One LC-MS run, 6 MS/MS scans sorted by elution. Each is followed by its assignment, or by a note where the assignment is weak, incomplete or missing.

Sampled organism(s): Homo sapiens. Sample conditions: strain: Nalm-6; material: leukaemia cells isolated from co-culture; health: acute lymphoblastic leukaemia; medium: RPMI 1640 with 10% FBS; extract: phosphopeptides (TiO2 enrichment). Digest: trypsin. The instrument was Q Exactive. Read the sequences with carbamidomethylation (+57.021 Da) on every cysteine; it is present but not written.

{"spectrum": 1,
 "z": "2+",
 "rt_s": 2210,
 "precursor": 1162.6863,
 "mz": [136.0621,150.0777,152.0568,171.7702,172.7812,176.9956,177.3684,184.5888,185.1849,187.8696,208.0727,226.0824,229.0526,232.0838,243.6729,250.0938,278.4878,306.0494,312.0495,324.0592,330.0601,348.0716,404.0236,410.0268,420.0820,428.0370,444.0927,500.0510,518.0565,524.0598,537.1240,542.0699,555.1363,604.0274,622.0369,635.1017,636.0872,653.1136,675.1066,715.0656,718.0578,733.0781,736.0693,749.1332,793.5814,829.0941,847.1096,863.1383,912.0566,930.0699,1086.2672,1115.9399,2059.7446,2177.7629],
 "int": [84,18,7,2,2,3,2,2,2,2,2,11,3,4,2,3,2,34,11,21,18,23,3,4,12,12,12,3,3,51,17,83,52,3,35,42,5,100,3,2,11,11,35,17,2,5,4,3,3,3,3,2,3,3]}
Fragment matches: none
Peptide call: unidentified
Neutral mass: 2323.358 Da

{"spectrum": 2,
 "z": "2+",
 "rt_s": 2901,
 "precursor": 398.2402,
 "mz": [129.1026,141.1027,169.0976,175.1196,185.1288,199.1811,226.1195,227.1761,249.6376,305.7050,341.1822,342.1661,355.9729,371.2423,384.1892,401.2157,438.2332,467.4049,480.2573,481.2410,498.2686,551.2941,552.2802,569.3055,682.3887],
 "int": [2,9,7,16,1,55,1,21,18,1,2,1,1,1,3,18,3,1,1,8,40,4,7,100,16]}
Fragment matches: 175.1196 -> y1 +R, 401.2157 -> y3 +PE, 498.2686 -> y4 +P, 249.6376 -> y4++, 569.3055 -> y5 +A, 682.3887 -> y6 +I, 227.1761 -> b2 +II, 384.1892 -> y3-NH3, 480.2573 -> y4-H2O, 481.2410 -> y4-NH3, 551.2941 -> y5-H2O, 552.2802 -> y5-NH3, 199.1811 -> a2, 141.1027 -> internal AP-CO, 169.0976 -> internal AP, 185.1288 -> internal IA
Peptide call: IIAPPER, probability 95%
Mods: none; Formula: C36H62N10O10; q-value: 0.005; Neutral mass: 794.466 Da; Order not fixed by the main ion series: P5-E6

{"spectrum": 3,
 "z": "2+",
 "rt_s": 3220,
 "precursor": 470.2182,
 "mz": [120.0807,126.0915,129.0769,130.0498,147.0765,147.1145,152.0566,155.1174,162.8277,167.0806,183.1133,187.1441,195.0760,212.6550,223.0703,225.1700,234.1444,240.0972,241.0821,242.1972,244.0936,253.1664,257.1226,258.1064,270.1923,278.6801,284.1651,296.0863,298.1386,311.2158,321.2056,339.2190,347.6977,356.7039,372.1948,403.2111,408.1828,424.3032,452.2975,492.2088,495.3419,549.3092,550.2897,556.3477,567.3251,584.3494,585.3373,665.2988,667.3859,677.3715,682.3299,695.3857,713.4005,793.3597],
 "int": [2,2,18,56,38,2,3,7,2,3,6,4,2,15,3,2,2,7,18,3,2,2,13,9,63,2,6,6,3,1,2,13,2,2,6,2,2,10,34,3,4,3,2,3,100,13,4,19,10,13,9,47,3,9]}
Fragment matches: 147.0765 -> y1 +Q, 270.1923 -> b2 +RI, 665.2988 -> b5 +S[Phospho]LD, 793.3597 -> b6 +Q, 130.0498 -> y1-NH3, 257.1226 -> y2-H2O, 258.1064 -> y2-NH3, 253.1664 -> b2-NH3, 339.2190 -> b3-H3PO4, 452.2975 -> b4-H3PO4, 567.3251 -> b5-H3PO4, 284.1651 -> b5-H3PO4++, 695.3857 -> b6-H3PO4, 242.1972 -> a2, 244.0936 -> internal DQ
Peptide call: RIS[Phospho]LDQQ, probability 90%
Mods: phosphorylation on S3; Formula: C35H63N12O16P; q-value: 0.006; Neutral mass: 938.422 Da; Order not fixed by the main ion series: R1-I2, S3-D5

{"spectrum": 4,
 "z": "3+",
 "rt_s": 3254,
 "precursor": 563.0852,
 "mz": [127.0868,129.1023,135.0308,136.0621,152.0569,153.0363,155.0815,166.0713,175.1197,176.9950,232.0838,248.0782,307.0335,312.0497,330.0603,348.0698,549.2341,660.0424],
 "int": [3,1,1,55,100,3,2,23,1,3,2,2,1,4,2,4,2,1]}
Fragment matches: none
Peptide call: no reliable match
Neutral mass: 1686.234 Da

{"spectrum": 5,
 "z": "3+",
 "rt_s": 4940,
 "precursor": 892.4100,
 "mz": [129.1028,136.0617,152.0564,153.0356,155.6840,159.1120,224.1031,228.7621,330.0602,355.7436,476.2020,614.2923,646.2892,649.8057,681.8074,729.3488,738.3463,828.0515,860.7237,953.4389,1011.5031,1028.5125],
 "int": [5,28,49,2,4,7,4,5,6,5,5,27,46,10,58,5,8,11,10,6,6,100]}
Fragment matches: none
Peptide call: no reliable match
Neutral mass: 2674.208 Da

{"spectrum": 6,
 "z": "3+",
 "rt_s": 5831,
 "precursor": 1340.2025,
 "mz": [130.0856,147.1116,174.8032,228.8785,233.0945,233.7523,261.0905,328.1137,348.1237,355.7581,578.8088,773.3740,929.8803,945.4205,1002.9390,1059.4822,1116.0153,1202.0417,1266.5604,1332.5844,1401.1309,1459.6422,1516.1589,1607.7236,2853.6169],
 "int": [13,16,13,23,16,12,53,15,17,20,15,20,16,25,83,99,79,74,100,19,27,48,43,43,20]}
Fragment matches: none
Peptide call: not identified
Neutral mass: 4017.586 Da